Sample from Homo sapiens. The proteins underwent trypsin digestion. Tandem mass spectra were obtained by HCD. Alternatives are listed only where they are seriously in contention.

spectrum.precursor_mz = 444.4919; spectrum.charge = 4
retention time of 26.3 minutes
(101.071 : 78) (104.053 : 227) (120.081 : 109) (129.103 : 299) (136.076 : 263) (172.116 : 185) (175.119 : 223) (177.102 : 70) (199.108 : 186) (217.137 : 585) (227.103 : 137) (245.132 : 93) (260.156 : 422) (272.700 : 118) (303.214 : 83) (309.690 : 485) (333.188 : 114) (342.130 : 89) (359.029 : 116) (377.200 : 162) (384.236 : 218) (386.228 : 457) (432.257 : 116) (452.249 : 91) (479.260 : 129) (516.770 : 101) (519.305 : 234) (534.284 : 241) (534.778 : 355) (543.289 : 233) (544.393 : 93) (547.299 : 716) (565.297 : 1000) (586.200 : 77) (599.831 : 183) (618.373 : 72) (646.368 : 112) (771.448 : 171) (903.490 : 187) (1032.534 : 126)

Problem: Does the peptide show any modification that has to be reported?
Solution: The answer is no.

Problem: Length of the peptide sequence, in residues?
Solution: Residues: 14.

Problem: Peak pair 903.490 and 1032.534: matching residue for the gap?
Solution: Spacing 129.044 -> glutamate (E), residue mass 129.043.

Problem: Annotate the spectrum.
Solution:
ion	m/z
y1 +R	175.119
y2 +K	303.214
y4 +LK	544.393
y4^2+	272.700
y7 +DED	903.490
y7^2+	452.249
y8 +E	1032.534
y8^2+	516.770
y9^2+ +P	565.297
y9^3+	377.200
b3 +LRN	384.236
b4 +Y	547.299
b5 +V	646.368
b13^3+	534.284
a4	519.305
a5	618.373
int(PE-CO)	199.108
int(PE)	227.103
int(PED)	342.130
int(PEDED)	586.200
imm. Y	136.076

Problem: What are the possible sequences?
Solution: LRNYVPEDEDLKKR, probability 99%